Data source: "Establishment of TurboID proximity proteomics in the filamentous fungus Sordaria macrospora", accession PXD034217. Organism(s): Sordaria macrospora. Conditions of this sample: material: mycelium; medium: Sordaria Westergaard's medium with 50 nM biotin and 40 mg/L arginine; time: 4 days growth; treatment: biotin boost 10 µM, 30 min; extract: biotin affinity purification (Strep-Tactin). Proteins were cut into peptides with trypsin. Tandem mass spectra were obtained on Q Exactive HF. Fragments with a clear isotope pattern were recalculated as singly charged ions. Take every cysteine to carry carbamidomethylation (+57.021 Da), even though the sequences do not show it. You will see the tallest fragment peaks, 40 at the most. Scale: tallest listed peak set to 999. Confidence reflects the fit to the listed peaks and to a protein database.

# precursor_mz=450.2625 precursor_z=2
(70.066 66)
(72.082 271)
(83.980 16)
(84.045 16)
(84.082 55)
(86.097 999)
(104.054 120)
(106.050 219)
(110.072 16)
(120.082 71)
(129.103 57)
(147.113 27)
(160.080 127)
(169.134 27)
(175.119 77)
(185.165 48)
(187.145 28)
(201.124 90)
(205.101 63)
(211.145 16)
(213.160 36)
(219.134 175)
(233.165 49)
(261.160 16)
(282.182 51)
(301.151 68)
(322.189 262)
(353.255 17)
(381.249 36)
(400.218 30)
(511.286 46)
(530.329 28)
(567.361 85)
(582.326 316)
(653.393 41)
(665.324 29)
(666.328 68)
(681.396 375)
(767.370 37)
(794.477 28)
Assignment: KGDPLAVLS - very high
Modified residues: none
Theoretical neutral mass: 898.5124 Da
Precursor error: -2.1 ppm
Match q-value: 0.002
Protein's organism: Sordaria macrospora
Observed mass: 898.510 Da
Cleavage: one end was not made by the enzyme
Order not shown by the fragments: K1-D3, P4-L5
Peaks accounted for:
m/z 70.066: P immonium
m/z 72.082: V immonium
m/z 84.082: K-17 immonium
m/z 86.097: L/I immonium
m/z 106.050: y1
m/z 185.165: internal VL-28
m/z 201.124: y2-18
m/z 211.145: internal PL
m/z 213.160: internal VL
m/z 219.134: y2
m/z 282.182: internal PLA
m/z 301.151: b3
m/z 381.249: internal PLAV
m/z 511.286: b5
m/z 582.326: b6
m/z 681.396: b7
m/z 794.477: b8